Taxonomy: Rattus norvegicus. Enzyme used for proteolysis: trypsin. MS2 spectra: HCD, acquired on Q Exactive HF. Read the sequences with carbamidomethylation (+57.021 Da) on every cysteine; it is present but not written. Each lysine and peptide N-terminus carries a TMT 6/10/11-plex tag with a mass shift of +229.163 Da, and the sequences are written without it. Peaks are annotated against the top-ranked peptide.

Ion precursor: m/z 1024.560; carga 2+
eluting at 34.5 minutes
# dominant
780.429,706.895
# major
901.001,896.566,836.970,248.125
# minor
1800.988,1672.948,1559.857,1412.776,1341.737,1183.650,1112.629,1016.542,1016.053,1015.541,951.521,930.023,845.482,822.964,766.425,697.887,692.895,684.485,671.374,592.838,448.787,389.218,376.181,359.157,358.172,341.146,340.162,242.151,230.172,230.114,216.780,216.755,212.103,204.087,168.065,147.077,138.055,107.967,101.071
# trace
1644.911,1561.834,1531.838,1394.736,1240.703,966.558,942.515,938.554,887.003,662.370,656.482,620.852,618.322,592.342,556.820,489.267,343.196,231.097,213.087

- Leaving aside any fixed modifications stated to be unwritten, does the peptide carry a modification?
  Negative.

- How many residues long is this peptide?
  The peptide is 15 residues long.

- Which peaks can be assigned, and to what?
  780.429 = b11^2, 706.895 = b10^2, 836.970 = b12^2, 901.001 = b13^2, 248.125 = y2, 896.566 = b4, 358.172 = y3-H2O, 1559.857 = b11, 147.077 = y1, 671.374 = b9^2, 684.485 = b2, 697.887 = b10-H2O^2, 1412.776 = b10, 376.181 = y3, 1672.948 = b12, 230.114 = y2-H2O, 230.172 = cleaved tag, 1016.053 = parent-NH3^2, 359.157 = y3-NH3, 951.521 = b14^2, 1015.541 = parent-H2O^2, 1112.629 = b6, 242.151 = internal-IQ, 101.071 = Q immonium, 1341.737 = b9, 1800.988 = b13, 389.218 = internal-FIQ, 592.838 = b7^2 13C, 662.370 = b9-H2O^2, 489.267 = y4, 1240.703 = b8, 343.196 = internal-IQT, 942.515 = b14-H2O^2, 592.342 = b7^2, 213.087 = internal-PD, 966.558 = b5-NH3, 620.852 = b8^2, 656.482 = a2, 618.322 = y5-H2O, 231.097 = y2-NH3

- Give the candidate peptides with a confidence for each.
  {"PKPDSEAGTAFIQTQ": "99%"}

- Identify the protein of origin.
  Pyruvate kinase PKM (Pkm, P11980), residues 2 to 16 (not unique: other genes encoding it, 4).

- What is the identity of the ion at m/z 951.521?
  Ion: b14^2. m/z: 951.521. Corresponds to the first 14 residues (PKPDSEAGTAFIQT), charge 2+.

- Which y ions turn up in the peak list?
  y1, y2, y3 and y4.

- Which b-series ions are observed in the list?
  b2, b4, b6, b7, b8, b9, b10, b11, b12, b13 and b14.